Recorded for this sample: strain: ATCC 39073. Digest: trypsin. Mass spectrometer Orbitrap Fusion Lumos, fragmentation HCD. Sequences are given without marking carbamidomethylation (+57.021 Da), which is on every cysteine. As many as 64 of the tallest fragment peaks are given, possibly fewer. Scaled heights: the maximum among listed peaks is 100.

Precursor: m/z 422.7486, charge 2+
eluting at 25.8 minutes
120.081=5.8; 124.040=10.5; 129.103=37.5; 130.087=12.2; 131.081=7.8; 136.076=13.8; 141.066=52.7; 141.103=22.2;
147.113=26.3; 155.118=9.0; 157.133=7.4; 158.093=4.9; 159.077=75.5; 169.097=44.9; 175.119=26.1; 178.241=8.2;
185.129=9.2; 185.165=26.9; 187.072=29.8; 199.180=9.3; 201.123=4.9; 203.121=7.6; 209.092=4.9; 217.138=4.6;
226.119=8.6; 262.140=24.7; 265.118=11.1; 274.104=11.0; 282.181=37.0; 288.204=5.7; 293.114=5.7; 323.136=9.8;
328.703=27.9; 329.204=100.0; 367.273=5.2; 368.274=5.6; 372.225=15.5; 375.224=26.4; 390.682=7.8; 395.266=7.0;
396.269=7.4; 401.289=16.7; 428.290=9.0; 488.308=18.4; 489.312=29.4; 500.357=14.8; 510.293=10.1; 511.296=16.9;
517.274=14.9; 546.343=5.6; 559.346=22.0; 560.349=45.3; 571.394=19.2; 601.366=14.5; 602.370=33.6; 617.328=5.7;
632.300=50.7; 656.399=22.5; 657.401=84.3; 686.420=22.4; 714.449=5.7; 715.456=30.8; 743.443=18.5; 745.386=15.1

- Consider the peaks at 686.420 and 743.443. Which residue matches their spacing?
  That is a gap of 57.023, so it matches glycine (G) (residue mass 57.021).

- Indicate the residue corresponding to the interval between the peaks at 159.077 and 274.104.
  The gap amounts to 115.027; the matching residue is asparagine (N) with deamidation at residue mass 115.027.

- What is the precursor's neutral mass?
  Mass (neutral) 843.483 Da, computed as (m/z − 1.00728) × 2.

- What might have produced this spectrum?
  1. TGN[Deamidated]AVILR: very strong, 99%

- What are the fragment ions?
  - a2, 131.081
- b2-H2O, 141.066
- y1-NH3, 158.093
- b2, 159.077
- y1, 175.119
- b3, 274.104
- y2, 288.204
- y7++, 372.225
- y3, 401.289
- y4, 500.357
- y5, 571.394
- y6, 686.420
- y7, 743.443

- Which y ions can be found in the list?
  y1, y2, y3, y4, y5, y6 and y7.

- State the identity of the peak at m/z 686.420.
  The peak at m/z 686.420 belongs to y6, i.e. the last 6 residues (NAVILR), charge 1+.